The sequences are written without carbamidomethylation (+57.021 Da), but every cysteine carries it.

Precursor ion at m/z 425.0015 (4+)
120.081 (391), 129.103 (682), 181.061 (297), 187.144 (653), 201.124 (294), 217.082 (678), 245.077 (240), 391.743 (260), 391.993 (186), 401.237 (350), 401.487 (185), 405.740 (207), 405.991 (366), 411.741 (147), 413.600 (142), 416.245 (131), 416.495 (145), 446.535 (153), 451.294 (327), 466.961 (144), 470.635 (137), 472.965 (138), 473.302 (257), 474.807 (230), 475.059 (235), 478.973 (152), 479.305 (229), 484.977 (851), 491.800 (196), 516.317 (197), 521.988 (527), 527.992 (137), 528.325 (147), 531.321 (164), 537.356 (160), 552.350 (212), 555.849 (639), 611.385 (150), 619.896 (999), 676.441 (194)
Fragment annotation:
491.800 → y7²⁺
555.849 → y8²⁺ +K
619.896 → y9²⁺ +K
413.600 → y9³⁺
676.441 → y10²⁺ +L
451.294 → y10³⁺
484.977 → y11³⁺ +T
527.992 → y12³⁺ +E
245.077 → b2 +DE
611.385 → y9-NH3²⁺
217.082 → a2
120.081 → imm F
528.325 → y12³⁺ isotope
Best match: DETLKKKRTFRKF (99%)
Mods: none; Monoisotopic mass: 1695.9784 Da; Error: -0.9 ppm; Share of listed intensity explained: 43%; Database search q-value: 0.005; Organism: Trichoplusia ni; Measured neutral mass: 1695.977 Da; Order not fixed by the main ion series: K7-F13

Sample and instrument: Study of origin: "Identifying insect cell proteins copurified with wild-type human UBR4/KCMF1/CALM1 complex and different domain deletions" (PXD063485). Organism: Trichoplusia ni. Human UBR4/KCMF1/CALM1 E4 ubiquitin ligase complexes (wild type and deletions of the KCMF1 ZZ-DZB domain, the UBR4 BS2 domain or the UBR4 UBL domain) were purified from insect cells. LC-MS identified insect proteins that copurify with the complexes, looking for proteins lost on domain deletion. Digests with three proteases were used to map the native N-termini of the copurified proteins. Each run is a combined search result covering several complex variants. Recorded for this sample: strain: High Five cells; material: purified recombinant human UBR4/KCMF1/CALM1 complex with copurified insect proteins; extract: HisTrap affinity and size-exclusion purification. The protease here was Asp-N. Note that the data were acquired on Orbitrap Exploris 480 with HCD fragmentation.